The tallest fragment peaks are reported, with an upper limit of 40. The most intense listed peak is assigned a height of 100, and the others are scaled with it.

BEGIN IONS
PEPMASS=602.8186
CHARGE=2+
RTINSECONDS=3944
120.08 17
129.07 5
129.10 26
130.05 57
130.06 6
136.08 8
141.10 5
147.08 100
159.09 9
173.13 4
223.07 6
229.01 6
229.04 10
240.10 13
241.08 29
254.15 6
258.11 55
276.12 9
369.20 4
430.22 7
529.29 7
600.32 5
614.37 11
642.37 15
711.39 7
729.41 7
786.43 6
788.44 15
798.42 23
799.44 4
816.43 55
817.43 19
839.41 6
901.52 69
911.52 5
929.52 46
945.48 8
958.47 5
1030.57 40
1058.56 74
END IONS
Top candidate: SWRVISSIEQ (confidence 0.99)
Mods: none
Chemical formula: C53H85N15O17
Calculated mass: 1203.6248 Da
Precursor mass error: -1.8 ppm
Neutral mass: 1203.623 Da
Explained peaks: 129.07 y1-H2O+, 130.05 y1-NH3+, 147.08 y1+, 159.09 imm(W), 258.11 y2-H2O+, 276.12 y2+, 430.22 b3+, 529.29 b4+, 642.37 b5+, 711.39 b6-H2O+, 729.41 b6+, 788.44 a7+, 798.42 b7-H2O+, 816.43 b7+, 901.52 a8+, 911.52 b8-H2O+, 929.52 b8+, 1030.57 a9+, 1058.56 b9+

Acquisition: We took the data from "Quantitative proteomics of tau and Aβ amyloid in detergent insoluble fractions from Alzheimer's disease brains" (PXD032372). The biological source of the sample is Homo sapiens. Conditions of this sample: material: frontal cortex; clinical group: Alzheimer's disease. Proteolysis: Lys-N. Instrument: Orbitrap Eclipse (fragmentation by HCD).